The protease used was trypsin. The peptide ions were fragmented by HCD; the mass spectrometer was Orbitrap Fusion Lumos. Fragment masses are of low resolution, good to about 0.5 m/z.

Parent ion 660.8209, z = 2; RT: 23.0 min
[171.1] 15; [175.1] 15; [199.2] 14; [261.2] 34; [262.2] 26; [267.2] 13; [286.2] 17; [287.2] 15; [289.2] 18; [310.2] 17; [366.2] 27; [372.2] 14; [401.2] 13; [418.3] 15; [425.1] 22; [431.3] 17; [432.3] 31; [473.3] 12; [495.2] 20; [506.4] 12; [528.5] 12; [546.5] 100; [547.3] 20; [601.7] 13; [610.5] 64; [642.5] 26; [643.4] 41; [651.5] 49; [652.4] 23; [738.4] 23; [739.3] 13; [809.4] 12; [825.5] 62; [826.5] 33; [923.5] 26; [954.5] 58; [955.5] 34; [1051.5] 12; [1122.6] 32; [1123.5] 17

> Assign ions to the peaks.
| m/z | ion |
|---|---|
| 310.2 | y2 |
| 473.3 | y3 |
| 738.4 | y5 |
| 809.4 | y6 |
| 923.5 | y7 |
| 1051.5 | y8 |
| 1122.6 | y9 |
| 199.2 | b2 |
| 506.4 | b9^2 |
| 495.2 | b5-NH3 |
| 171.1 | a2 |
| 610.5 | y4 or y10^2 |
| 651.5 | parent-H2O^2 |
| 739.3 | y5+i |
| 1123.5 | y9+i |

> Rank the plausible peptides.
TPAQNAQHYYK - 99%

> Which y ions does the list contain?
y2, y3, y5, y6, y7, y8 and y9.

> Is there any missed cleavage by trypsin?
Zero.

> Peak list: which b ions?
b2 and b9.